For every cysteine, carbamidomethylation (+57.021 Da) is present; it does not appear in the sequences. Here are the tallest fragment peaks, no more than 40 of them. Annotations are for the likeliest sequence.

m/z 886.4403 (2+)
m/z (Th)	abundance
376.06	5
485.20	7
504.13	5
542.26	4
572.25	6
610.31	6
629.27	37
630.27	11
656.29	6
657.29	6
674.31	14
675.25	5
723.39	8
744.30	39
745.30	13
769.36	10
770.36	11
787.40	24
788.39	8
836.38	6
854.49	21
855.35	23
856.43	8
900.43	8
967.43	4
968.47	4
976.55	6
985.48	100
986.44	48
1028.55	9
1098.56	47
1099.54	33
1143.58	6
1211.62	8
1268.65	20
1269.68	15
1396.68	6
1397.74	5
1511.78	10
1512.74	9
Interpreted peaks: 485.20 -> y3 | 572.25 -> y4 | 629.27 -> y5 | 744.30 -> y6 | 985.48 -> y8 | 1098.56 -> y9 | 1211.62 -> y10 | 1268.65 -> y11 | 1396.68 -> y12 | 1511.78 -> y13 | 376.06 -> b3 | 504.13 -> b4 | 674.31 -> b6 | 787.40 -> b7 | 900.43 -> b8 | 1028.55 -> b9 | 1143.58 -> b10 | 855.35 -> y7-17 | 967.43 -> y8-18 | 656.29 -> b6-18 | 769.36 -> b7-18 | 770.36 -> b7-17 | 630.27 -> y5+i | 675.25 -> b6+i | 745.30 -> y6+i | 788.39 -> b7+i | 856.43 -> y7-17+i | 986.44 -> y8+i | 1099.54 -> y9+i | 1269.68 -> y11+i | 1397.74 -> y12+i | 1512.74 -> y13+i
Suggested sequence: M(ox)IDQGLILQDGSYFR
ID confidence: 99%
Elemental formula: C78H122N20O25S
Calculated monoisotopic mass: 1770.8611 Da
Precursor error: +2.8 ppm
Share of listed intensity explained: 90%
Cleavages seen: 11 of 14
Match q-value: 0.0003
Measured neutral mass: 1770.866 Da
Order taken from the database: M1-I2, Y13-R15

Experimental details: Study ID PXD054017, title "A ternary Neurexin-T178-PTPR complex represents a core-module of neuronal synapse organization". Organisms in this study: Mus musculus and Rattus norvegicus. Conditions of this sample: material: brain membrane fraction; treatment: affinity purification with anti-CAC1E; method: Orbitrap Elite, CID top10. The proteins had been digested by trypsin. The spectra were recorded with CID fragmentation. Fragment masses are of low resolution, good to about 0.5 m/z.